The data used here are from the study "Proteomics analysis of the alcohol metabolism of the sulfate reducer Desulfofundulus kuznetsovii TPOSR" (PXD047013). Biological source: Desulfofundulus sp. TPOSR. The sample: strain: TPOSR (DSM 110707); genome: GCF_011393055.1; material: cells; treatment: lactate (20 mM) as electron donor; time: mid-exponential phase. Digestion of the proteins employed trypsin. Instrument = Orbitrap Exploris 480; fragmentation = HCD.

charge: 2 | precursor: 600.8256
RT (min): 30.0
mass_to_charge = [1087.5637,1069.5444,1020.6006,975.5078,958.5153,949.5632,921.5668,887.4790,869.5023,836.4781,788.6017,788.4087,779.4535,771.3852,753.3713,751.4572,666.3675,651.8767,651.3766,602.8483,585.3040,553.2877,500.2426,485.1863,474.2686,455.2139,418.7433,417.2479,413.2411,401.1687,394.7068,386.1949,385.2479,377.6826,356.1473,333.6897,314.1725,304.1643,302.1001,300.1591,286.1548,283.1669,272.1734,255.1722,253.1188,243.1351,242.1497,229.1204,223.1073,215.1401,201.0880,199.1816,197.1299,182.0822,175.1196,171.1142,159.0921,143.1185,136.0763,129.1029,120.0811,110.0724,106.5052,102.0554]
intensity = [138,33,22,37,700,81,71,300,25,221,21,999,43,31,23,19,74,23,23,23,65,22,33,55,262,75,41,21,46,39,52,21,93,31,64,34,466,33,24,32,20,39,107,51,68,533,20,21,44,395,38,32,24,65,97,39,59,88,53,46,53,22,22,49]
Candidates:
  LEAVWQGIER (99%)
Modified residues: none
Formula: C54H85N15O16
Theoretical neutral mass: 1199.6299 Da
Share of listed intensity explained: 72%
Precursor neutral mass: 1199.637 Da
Order not fixed by the main ion series: W5-Q6
Labelled peaks:
immonium E 102.0554
AV-CO internal 143.1185
immonium W 159.0921
AV internal 171.1142
y1 175.1196
EA internal 201.0880
a2 215.1401
b2 243.1351
y2-H2O 286.1548
EAV internal 300.1591
y2 304.1643
b3 314.1725
a4 385.2479
y6-NH3 2+ 386.1949
y6 2+ 394.7068
b4 413.2411
y3 417.2479
y4 474.2686
y5-NH3 585.3040
y6-NH3 771.3852
y6 788.4087
y7 887.4790
y8 958.5153
y9-H2O 1069.5444
y9 1087.5637